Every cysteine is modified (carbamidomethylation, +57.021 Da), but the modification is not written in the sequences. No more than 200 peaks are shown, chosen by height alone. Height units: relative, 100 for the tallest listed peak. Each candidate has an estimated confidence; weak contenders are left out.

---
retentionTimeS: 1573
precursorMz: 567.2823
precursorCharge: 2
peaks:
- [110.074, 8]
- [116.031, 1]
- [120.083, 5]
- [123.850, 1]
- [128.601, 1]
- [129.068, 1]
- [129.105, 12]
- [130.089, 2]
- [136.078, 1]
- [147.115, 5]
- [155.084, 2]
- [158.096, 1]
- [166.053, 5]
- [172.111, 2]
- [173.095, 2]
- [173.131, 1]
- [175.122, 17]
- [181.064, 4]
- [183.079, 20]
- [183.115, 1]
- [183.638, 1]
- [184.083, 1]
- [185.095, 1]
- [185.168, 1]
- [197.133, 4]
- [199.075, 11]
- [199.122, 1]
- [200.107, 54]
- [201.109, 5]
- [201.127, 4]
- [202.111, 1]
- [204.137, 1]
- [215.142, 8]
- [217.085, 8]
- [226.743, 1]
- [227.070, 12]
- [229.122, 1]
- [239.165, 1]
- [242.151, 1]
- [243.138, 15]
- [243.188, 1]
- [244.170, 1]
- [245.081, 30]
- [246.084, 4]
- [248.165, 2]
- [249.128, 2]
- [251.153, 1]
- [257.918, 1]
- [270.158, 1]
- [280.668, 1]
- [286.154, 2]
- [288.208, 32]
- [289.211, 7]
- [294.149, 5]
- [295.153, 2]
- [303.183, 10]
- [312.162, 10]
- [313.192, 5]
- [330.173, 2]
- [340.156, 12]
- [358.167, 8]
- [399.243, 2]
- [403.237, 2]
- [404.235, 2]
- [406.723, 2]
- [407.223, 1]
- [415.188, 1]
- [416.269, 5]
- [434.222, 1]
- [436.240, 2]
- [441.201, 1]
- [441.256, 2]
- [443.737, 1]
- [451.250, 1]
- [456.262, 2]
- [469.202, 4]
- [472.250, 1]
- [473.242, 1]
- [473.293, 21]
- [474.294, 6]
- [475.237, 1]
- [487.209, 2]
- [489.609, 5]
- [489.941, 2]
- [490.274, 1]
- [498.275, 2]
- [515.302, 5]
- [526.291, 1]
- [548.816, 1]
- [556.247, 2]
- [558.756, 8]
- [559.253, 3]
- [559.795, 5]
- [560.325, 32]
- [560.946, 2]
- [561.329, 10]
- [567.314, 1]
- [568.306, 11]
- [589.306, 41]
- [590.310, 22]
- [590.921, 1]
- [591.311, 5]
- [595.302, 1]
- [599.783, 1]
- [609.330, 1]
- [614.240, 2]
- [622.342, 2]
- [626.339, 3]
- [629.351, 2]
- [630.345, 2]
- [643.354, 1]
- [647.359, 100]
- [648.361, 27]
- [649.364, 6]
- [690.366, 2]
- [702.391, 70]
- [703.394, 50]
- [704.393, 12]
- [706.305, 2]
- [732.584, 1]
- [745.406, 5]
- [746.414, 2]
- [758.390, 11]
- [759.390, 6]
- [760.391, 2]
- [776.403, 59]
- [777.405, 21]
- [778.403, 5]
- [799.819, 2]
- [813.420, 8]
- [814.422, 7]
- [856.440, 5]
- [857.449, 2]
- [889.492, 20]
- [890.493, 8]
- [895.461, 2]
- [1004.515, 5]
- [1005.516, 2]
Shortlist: {"DEIEEMVLR": "65%"}
Neutral mass: 1132.550 Da
Peak labels: 158.096 (y1-NH3); 175.122 (y1); 217.085 (a2); 227.070 (b2-H2O); 245.081 (b2); 246.084 (b2 13C); 251.153 (y4-NH3²⁺); 288.208 (y2); 289.211 (y2 13C); 330.173 (a3); 340.156 (b3-H2O); 358.167 (b3); 436.240 (y7-H2O²⁺); 469.202 (b4-H2O); 487.209 (b4); 629.351 (y5-H2O); 630.345 (y5-NH3); 647.359 (y5); 648.361 (y5 13C); 649.364 (y5 13C2); 758.390 (y6-H2O); 759.390 (y6-H2O 13C); 760.391 (y6-H2O 13C2); 776.403 (y6); 777.405 (y6 13C); 778.403 (y6 13C2); 889.492 (y7); 890.493 (y7 13C)

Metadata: Taxon: Homo sapiens. Digested with trypsin. Fragmentation = HCD.